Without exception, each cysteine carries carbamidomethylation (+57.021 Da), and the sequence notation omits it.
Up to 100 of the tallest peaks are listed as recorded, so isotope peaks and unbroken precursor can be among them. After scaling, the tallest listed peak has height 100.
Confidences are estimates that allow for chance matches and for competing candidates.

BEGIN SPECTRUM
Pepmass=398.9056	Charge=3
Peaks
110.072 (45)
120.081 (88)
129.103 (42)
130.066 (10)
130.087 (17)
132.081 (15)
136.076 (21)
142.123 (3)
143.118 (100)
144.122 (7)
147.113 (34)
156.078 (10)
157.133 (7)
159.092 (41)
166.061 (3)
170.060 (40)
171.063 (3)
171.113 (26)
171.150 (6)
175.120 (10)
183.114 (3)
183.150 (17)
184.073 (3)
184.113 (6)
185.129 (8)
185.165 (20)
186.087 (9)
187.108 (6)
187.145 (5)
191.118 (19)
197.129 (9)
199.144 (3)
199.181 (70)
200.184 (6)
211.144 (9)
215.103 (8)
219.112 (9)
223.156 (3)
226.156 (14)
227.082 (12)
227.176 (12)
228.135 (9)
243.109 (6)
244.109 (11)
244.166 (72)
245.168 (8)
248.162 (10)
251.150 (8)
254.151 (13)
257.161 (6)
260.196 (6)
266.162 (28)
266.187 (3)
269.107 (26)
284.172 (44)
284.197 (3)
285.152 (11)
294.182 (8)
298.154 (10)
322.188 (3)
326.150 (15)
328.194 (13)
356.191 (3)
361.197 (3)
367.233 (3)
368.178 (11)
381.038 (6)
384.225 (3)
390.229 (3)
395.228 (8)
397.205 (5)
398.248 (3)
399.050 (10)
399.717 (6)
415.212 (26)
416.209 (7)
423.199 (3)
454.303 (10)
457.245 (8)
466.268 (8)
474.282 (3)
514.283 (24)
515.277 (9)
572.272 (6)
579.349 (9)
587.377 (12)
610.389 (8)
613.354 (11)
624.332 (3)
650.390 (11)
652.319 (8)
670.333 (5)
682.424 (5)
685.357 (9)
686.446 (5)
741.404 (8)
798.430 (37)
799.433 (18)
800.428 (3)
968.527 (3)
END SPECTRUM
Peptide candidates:
1. LLGLGGAVVMHK [99%]
Mods: none; Formula: C54H95N15O13S; Calculated mass: 1193.6954 Da; Precursor error: -0.4 ppm; Backbone bonds with an ion: 9 of 11; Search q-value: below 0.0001; Measured neutral mass: 1193.695 Da; Order not fixed by the main ion series: G6-A7
Assignments:
  110.072 H immonium
  129.103 y1-18
  130.087 y1-17
  147.113 y1
  186.087 internal GGA
  199.181 a2
  200.184 a2 iso1
  227.176 b2
  228.135 internal GLG
  266.162 y2-18
  266.187 b3-18
  284.172 y2
  284.197 b3
  368.178 internal VMH
  397.205 y3-18
  415.212 y3
  454.303 b5
  514.283 y4
  613.354 y5
  741.404 y7
  798.430 y8
  799.433 y8 iso1
  968.527 y10

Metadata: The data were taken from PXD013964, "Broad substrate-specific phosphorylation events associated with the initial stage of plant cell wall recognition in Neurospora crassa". Sample: Neurospora crassa. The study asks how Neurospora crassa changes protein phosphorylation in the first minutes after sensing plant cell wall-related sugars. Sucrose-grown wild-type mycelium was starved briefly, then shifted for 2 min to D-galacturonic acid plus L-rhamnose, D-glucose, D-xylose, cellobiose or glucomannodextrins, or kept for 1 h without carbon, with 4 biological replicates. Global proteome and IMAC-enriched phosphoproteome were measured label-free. Sample conditions: strain: FGSC 2489; genotype: wild type; medium: Vogel's salts, pre-grown on 2% sucrose; treatment: cellobiose; dose: 0.5%; time: 2 minute. Proteins were proteolysed with trypsin. Source instrument: Q Exactive.